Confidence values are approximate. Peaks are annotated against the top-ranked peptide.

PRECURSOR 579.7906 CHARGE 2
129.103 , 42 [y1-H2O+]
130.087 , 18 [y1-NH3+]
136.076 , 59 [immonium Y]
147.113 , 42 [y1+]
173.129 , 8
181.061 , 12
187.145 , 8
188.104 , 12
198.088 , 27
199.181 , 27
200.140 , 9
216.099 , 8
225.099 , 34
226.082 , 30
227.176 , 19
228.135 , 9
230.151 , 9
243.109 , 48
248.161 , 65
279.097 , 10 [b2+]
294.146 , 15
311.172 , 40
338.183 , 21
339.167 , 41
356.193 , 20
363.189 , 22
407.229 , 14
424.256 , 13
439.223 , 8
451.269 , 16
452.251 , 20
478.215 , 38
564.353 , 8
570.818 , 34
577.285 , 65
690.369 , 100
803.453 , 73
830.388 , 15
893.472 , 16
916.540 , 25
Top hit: YDEYTLLNK
Chance of being right: 65%
Not ruled out: NTIYDIYEK, probability 20%
Likely co-fragmented peptide: QNIIIVDDTK, 2+, precursor 579.82. Ions: 243.109 [b2+] | 248.161 [y2+] | 356.193 [b3+] | 363.189 [y3+] | 478.215 [y4+] | 577.285 [y5+] | 690.369 [y6+] | 803.453 [y7+] | 916.540 [y8+]

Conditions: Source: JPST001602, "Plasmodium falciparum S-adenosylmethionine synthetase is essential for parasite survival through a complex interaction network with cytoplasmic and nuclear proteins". Recorded for this sample: organism: Plasmodium falciparum; strain: NF54; extract: streptavidin pull-down of biotinylated proteins; method: nanoLC-MS/MS Orbitrap Exploris 480 DDA positive mode. Protease used: trypsin. Fragment ions were generated by HCD.